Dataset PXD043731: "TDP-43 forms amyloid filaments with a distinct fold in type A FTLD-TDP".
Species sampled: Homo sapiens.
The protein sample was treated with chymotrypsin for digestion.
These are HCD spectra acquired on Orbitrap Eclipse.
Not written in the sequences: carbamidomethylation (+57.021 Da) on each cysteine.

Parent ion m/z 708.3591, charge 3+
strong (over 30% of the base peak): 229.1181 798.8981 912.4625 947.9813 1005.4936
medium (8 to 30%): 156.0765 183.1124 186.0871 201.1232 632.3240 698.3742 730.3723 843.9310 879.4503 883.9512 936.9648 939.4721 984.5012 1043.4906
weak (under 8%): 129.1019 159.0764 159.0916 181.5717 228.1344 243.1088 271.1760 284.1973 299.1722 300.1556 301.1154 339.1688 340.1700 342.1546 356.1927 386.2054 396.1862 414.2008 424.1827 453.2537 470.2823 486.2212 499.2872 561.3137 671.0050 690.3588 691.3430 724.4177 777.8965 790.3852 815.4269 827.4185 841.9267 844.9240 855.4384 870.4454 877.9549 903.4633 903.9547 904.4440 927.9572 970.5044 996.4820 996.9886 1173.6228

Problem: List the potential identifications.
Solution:
1. LDAGGIPRTAQSEETRVWH (very strong)

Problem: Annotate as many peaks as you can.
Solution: 947.9813 y17^2; 1005.4936 y18^2; 912.4625 y16^2; 798.8981 y13^2; 229.1181 b2; 201.1232 a2; 883.9512 y15^2; 156.0765 y1; 632.3240 y17^3; 984.5012 b18^2; 1043.4906 y8; 698.3742 y5; 939.4721 y17-NH3^2; 186.0871 int(AGG); 996.9886 y18-NH3^2; 790.3852 y13-NH3^2; 301.1154 int(DAGG); 827.4185 y6; 228.1344 int(GGI); 903.9547 y16-NH3^2; 855.4384 y14^2; 414.2008 b5; 996.4820 y18-H2O^2; 342.1546 y2; 386.2054 a5; 841.9267 b16^2; 339.1688 b4-H2O; 300.1556 b3; 903.4633 y16-H2O^2; 159.0916 imm(W); 299.1722 int(AGGI); 396.1862 b5-H2O